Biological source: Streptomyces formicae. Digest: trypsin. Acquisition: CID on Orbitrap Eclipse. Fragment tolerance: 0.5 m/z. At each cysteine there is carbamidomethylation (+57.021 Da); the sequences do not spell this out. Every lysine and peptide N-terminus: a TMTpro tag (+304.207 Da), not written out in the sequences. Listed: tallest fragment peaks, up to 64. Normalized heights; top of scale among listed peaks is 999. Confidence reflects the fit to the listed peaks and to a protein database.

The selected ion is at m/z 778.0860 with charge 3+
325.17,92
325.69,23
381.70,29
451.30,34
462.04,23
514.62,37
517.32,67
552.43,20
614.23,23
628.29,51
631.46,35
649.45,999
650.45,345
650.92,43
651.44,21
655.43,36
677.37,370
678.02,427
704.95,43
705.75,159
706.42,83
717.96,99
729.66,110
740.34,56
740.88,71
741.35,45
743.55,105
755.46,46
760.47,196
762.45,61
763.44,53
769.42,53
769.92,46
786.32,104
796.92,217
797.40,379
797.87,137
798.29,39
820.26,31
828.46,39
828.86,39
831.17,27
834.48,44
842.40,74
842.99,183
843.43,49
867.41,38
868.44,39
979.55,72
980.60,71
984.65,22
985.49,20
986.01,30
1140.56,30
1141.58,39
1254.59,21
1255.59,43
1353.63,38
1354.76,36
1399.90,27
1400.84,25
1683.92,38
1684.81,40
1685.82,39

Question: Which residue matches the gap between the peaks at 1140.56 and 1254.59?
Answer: Observed 114.03, residue mass 114.04, matched to asparagine (N).

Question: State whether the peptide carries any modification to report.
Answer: None.

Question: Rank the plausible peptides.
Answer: YWGGVCLNVGCIPTK
Conf.: secure

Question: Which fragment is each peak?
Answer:
y_3++: 325.17
y_1+: 451.30
y_2+: 552.43
y_3-H2O+: 631.46
y_3+: 649.45
y_3+ iso1: 650.45
b_9++: 677.37
b_10++: 705.75
y_4+: 762.45
b_11++: 786.32
b_12++: 842.40
b_5+: 867.41
y_6+: 979.55
b_7+: 1140.56
b_8+: 1254.59
b_9+: 1353.63
b_9+ iso1: 1354.76
b_12+: 1683.92
b_12+ iso1: 1684.81

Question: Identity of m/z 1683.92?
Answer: The ion b_12+ gives the peak at m/z 1683.92; it corresponds to the first 12 residues (YWGGVCLNVGCI), charge 1+.